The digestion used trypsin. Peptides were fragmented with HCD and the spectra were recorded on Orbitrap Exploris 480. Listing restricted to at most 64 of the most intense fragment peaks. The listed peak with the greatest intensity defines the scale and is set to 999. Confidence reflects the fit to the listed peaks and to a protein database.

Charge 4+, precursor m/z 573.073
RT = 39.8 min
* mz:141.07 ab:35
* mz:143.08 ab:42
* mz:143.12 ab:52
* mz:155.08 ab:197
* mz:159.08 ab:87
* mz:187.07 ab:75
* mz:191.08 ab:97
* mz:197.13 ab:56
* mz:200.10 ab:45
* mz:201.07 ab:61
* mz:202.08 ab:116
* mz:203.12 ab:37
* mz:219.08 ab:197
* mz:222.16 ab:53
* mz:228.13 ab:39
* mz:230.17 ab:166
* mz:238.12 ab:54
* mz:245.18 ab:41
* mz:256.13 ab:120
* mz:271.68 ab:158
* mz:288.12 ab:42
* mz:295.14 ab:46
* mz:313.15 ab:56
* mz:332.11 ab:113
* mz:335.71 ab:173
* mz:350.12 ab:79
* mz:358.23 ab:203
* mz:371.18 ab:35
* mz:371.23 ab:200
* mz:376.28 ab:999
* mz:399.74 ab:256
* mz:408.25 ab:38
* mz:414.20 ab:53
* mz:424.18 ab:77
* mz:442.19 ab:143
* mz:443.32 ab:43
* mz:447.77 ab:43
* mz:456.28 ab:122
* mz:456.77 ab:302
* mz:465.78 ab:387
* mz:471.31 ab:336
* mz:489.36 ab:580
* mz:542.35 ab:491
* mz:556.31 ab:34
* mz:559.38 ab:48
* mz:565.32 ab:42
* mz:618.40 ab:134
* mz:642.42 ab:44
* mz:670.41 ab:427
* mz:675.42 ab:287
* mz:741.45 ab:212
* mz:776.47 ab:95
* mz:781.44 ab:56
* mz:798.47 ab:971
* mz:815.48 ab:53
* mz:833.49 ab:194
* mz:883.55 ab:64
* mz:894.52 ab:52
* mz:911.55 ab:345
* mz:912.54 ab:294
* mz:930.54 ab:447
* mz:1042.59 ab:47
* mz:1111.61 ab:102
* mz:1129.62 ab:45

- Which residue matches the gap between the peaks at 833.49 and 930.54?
  The gap equals 97.05 and corresponds to proline (P), which has a residue mass of 97.05.

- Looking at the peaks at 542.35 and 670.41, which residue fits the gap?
  Between the peaks lies a gap of 128.06, matching glutamine (Q), for which the residue mass is 128.06.

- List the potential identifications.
  (+229.16)-QIAQAGLMSMVPGTGEIK(+229.16) (99%)

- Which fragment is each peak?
  141.07 -> int(GT-H2O); 155.08 -> int(PG); 159.08 -> int(GT); 187.07 -> int(GE); 191.08 -> int(MS-CO); 197.13 -> int(VP); 200.10 -> int(AQ); 201.07 -> int(MS-H2O); 219.08 -> int(MS); 230.17 -> intact tag; 238.12 -> int(PGT-H2O); 245.18 -> y2++; 256.13 -> int(PGT); 288.12 -> int(TGE); 313.15 -> int(PGTG); 332.11 -> int(MSM-H2O); 350.12 -> int(MSM); 358.23 -> b1+; 376.28 -> y1+; 408.25 -> y6-H2O++; 442.19 -> int(PGTGE); 443.32 -> a2+; 456.77 -> y7-H2O++; 465.78 -> y7++; 471.31 -> b2+; 489.36 -> y2+; 542.35 -> b3+; 618.40 -> y3+; 642.42 -> a4+; 670.41 -> b4+; 675.42 -> y4+; 741.45 -> b5+; 776.47 -> y5+; 781.44 -> b6-NH3+; 798.47 -> b6+; 815.48 -> y6-H2O+; 833.49 -> y6+; 883.55 -> a7+; 894.52 -> b7-NH3+; 911.55 -> b7+; 912.54 -> y7-H2O+; 930.54 -> y7+; 1042.59 -> b8+; 1111.61 -> b9-H2O+; 1129.62 -> b9+